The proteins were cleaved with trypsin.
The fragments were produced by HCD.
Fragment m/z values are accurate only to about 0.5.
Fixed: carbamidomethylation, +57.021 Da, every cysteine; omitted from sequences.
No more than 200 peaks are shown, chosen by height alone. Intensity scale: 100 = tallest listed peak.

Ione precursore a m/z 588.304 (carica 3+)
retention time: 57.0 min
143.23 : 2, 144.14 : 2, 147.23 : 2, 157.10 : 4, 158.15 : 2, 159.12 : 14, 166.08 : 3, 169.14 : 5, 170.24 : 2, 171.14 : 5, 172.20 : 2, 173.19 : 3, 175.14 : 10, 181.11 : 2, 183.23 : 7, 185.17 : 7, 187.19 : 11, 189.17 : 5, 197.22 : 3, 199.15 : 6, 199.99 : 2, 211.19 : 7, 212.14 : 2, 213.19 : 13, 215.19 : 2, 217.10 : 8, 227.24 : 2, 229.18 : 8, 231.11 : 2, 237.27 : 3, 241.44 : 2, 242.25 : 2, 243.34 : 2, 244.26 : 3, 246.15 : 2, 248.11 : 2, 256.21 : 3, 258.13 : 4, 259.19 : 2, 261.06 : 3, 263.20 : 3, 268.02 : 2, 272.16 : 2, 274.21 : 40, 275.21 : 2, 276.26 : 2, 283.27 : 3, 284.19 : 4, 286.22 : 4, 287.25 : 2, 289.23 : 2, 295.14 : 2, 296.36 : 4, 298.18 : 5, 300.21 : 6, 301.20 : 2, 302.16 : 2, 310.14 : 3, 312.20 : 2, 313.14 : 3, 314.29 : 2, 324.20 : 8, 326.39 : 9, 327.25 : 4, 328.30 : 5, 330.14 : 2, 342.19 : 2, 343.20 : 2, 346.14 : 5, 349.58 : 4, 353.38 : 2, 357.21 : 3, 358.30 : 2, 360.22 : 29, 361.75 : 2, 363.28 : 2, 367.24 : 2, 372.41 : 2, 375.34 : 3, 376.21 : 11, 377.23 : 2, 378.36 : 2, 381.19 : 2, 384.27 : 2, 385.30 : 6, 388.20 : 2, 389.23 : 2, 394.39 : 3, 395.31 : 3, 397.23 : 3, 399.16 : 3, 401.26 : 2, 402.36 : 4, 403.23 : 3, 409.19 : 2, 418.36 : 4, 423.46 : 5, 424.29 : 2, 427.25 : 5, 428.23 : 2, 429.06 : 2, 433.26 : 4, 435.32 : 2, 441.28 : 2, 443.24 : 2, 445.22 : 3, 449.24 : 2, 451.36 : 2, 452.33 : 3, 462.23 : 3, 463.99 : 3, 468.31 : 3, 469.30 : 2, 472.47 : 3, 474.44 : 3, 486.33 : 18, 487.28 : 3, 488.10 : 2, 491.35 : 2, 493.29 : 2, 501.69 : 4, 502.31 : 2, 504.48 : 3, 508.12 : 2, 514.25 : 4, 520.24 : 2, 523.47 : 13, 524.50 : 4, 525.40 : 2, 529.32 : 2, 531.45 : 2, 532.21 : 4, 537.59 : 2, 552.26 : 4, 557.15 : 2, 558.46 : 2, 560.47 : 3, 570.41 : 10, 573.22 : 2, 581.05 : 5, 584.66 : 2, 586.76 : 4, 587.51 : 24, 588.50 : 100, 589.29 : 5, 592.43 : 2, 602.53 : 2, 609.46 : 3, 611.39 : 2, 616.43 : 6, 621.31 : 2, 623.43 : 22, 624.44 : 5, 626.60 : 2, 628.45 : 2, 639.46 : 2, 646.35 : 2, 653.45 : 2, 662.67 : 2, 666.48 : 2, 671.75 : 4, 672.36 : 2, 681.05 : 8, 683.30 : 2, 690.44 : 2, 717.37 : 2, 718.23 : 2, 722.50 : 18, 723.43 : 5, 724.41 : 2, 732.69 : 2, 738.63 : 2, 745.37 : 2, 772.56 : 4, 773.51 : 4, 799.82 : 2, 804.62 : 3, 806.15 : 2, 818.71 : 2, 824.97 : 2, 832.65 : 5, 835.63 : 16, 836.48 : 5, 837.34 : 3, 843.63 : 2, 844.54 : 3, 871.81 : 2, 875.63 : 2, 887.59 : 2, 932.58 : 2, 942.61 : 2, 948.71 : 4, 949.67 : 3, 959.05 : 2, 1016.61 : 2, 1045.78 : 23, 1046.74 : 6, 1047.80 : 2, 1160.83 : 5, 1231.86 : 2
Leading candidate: VSSEEADPILVHPDVR
Match confidence: secure
Mods: none; Monoisotopic mass: 1761.8897 Da; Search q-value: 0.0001; Protein match: 3-methylmercaptopropionyl-CoA dehydrogenase (DR_2361, Q9RRX1); Neutral mass: 1761.890 Da; Order not fixed by the main ion series: S3-E4, P13-V15
Ions assigned:
159.12 → a2+
169.14 → b2-H2O+
175.14 → y1+
187.19 → b2+
274.21 → b3+ or y2+
385.30 → b4-H2O+
418.36 → y7++
486.33 → y4+
487.28 → y4+ isotope
514.25 → b5-H2O+
523.47 → y9++
532.21 → b5+
581.05 → y10++
616.43 → y11++
623.43 → y5+
624.44 → y5+ isotope
681.05 → y12++
722.50 → y6+
723.43 → y6+ isotope
832.65 → y15++
835.63 → y7+
836.48 → y7+ isotope
948.71 → y8+
949.67 → y8+ isotope
1045.78 → y9+
1046.74 → y9+ isotope
1160.83 → y10+